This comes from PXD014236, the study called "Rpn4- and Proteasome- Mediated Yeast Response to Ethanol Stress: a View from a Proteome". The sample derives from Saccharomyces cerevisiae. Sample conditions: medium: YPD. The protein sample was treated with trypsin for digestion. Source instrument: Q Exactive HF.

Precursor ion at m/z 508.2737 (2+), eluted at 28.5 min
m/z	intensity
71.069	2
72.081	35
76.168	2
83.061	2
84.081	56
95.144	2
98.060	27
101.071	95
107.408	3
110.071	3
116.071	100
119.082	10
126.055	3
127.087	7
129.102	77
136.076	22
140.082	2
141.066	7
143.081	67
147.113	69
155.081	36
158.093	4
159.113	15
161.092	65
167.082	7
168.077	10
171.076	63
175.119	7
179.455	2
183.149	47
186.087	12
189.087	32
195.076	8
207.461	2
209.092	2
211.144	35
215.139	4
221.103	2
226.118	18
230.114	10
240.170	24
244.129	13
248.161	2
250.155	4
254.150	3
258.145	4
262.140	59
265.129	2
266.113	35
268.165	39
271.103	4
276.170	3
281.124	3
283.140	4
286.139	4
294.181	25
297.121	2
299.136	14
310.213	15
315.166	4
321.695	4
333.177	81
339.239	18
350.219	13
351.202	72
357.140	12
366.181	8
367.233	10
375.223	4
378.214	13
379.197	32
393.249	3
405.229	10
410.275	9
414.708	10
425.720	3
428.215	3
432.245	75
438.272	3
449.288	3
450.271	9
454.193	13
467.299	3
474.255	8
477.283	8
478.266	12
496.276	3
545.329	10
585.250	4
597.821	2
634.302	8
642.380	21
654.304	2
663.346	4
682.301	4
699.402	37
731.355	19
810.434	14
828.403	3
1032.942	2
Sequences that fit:
1) STQGPIVADK: 99%
Elemental formula: C43H74N12O16
Monoisotopic mass: 1014.5346 Da
Precursor error: -1.7 ppm
Explained intensity: 52%
Backbone bonds with an ion: 8 of 9
Source protein: Proteasome subunit beta type-2 (PUP1, P25043)
Location: 49-58
Order taken from the database: S1-T2
Peaks accounted for:
- y1, 147.113
- y2, 262.140
- y3, 333.177
- y4, 432.245
- y5, 545.329
- y6, 642.380
- y6++, 321.695
- y7, 699.402
- b2, 189.087
- y1-H2O, 129.102
- y2-H2O, 244.129
- y3-H2O, 315.166
- y8-NH3, 810.434
- y8-H2O++, 405.229
- b2-H2O, 171.076
- b3-H2O, 299.136
- b4-NH3, 357.140
- b5-NH3, 454.193
- a2, 161.092
- internal-GPI, 268.165
- internal-QGP, 283.140
- internal-VAD, 286.139
- internal-PIV, 310.213
- internal-GPIV, 367.233
- internal-PIVAD, 496.276
- immonium V, 72.081
- immonium K-NH3, 84.081
- immonium Q, 101.071
Apparently also in the isolation window: VSPPGSDVEK (2+, m/z 507.76): y3 375.223, y6 634.302, y7 731.355, y8 828.403